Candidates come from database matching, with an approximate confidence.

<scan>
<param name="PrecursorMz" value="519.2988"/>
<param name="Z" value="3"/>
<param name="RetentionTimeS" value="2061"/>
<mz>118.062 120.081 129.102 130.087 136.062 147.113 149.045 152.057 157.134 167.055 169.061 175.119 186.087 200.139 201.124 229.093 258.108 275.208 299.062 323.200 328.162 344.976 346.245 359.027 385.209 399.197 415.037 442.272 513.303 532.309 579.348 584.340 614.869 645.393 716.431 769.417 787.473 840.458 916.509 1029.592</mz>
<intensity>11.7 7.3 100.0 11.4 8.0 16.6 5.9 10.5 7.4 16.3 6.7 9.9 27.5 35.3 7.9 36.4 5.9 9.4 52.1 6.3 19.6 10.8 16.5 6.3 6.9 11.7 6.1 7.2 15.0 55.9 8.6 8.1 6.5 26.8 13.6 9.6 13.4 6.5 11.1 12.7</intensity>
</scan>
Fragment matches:
| m/z | ion |
|---|---|
| 147.113 | y1 |
| 275.208 | y2 |
| 346.245 | y3 |
| 532.309 | y5 |
| 645.393 | y6 |
| 323.200 | y6 2+ |
| 716.431 | y7 |
| 787.473 | y8 |
| 916.509 | y9 |
| 1029.592 | y10 |
| 579.348 | y11 2+ |
| 614.869 | y12 2+ |
| 229.093 | b2 |
| 328.162 | b3 |
| 399.197 | b4 |
| 769.417 | b7 |
| 840.458 | b8 |
| 129.102 | y1-H2O |
| 130.087 | y1-NH3 |
| 200.139 | int AK |
| 258.108 | int GEA |
| 385.209 | int LEAA |
Proposed sequence: (carb)-GQVAKLEAALGEAKK, high
Monoisotopic mass: 1554.8730 Da; Precursor mass error: +1.0 ppm; Share of listed intensity explained: 66%; Organism: Homo sapiens; Order not shown by the fragments: G1-Q2, G11-E12

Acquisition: Species sampled: Homo sapiens. Experimental condition: material: lung tissue; clinical group: lung squamous cell carcinoma tumor; method: label-free LC-MS/MS, Q Exactive, basic reversed-phase fractionation; fraction: bRPLC fraction 05. Cleaved with trypsin. MS2 fragmentation method: HCD.